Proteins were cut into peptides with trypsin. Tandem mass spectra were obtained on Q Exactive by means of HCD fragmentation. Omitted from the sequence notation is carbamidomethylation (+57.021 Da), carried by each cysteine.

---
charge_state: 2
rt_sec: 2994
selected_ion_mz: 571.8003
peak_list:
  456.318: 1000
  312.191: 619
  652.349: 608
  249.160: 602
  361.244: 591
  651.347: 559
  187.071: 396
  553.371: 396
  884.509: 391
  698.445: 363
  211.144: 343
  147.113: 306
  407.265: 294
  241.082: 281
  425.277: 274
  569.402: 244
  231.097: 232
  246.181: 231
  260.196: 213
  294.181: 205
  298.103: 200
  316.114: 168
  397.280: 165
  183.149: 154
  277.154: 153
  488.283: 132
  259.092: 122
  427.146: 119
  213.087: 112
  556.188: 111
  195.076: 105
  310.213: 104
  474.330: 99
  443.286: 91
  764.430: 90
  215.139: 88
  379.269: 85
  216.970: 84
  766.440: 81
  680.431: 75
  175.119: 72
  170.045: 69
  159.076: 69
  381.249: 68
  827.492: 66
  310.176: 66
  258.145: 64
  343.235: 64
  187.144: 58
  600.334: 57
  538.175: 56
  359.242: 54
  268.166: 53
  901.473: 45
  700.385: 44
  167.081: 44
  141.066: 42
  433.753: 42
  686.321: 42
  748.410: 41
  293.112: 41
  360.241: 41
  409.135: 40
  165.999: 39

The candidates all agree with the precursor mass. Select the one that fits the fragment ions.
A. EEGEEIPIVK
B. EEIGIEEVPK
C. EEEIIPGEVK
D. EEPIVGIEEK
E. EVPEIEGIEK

A.

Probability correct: 0.99
Annotated peaks:
ion	m/z
y1	147.113
a2	231.097
b2-H2O	241.082
y2	246.181
b2	259.092
b3-H2O	298.103
internal-PIV	310.213
b3	316.114
b4-H2O	427.146
y8-H2O++	433.753
y4	456.318
b5-H2O	556.188
y5	569.402
y6-H2O	680.431
y6	698.445
y7	827.492
y8	884.509